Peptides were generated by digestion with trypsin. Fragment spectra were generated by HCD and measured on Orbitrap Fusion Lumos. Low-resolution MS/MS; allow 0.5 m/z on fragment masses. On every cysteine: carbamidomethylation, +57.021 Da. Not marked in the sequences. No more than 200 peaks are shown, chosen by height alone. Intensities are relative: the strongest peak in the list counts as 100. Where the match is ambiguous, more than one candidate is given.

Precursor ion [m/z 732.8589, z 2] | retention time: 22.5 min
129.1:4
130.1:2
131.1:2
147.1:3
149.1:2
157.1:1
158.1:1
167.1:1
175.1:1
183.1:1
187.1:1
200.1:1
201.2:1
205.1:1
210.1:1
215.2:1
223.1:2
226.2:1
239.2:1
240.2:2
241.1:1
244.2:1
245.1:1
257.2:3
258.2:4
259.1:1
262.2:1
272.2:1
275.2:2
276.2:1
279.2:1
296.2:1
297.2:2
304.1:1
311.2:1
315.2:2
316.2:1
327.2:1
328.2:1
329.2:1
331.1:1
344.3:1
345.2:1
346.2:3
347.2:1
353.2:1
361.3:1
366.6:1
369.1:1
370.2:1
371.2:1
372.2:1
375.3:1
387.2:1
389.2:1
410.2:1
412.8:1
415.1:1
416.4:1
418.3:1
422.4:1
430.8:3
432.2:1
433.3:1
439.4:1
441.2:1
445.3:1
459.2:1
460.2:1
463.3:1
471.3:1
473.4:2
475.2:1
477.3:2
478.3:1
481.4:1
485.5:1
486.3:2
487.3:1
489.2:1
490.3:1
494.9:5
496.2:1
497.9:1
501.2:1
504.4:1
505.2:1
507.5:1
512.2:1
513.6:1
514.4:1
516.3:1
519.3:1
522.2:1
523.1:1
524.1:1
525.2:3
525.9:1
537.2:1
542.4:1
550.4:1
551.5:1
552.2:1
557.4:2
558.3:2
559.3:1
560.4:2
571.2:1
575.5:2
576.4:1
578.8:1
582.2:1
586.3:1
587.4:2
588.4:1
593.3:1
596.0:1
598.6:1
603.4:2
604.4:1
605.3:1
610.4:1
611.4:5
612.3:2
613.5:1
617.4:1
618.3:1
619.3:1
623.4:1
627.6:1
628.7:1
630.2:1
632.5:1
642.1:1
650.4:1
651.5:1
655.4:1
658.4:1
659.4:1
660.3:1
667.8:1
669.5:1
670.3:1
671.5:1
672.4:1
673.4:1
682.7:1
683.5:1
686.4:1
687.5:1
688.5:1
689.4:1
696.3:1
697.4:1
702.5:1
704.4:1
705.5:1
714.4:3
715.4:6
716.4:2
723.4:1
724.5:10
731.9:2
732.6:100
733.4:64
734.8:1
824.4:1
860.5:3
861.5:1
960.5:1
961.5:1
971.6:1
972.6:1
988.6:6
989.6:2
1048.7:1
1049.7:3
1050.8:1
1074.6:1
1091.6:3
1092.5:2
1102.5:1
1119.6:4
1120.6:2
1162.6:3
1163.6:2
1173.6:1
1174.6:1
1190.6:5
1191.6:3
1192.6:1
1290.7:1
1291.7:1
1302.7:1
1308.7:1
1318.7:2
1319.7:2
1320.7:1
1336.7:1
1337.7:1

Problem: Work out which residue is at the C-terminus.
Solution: That is lysine (K).

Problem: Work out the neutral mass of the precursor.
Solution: 1463.703 Da, calculated as (m/z − 1.00728) × 2.

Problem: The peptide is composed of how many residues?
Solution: Length: 13 residues.

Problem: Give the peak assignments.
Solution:
147.1	y1
275.2	y2
346.2	y3
477.3	y4
1308.7	y12
361.3	b3
418.3	b4
603.4	b6
860.5	b8
430.8	b8^2
988.6	b9
494.9	b9^2
1119.6	b10
1190.6	b11
1318.7	b12
257.2	y2-18
258.2	y2-17
344.3	b3-17
714.4	b7-18
971.6	b9-17
1102.5	b10-17
1173.6	b11-17
478.3	y4+i
861.5	b8+i
972.6	b9-17+i
989.6	b9+i
1120.6	b10+i
1174.6	b11-17+i
1191.6	b11+i
1319.7	b12+i

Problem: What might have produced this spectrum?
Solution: RFGGGQEQQMAQK
Probability correct: 0.99

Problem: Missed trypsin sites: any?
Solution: Yes; the enzyme missed 1, after R1.

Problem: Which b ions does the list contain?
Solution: b3, b4, b6, b8, b9, b10, b11 and b12.

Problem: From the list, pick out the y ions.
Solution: y1, y2, y3, y4 and y12.

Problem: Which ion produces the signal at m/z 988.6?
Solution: Peak m/z 988.6 -> b9: the first 9 residues (RFGGGQEQQ), charge 1+.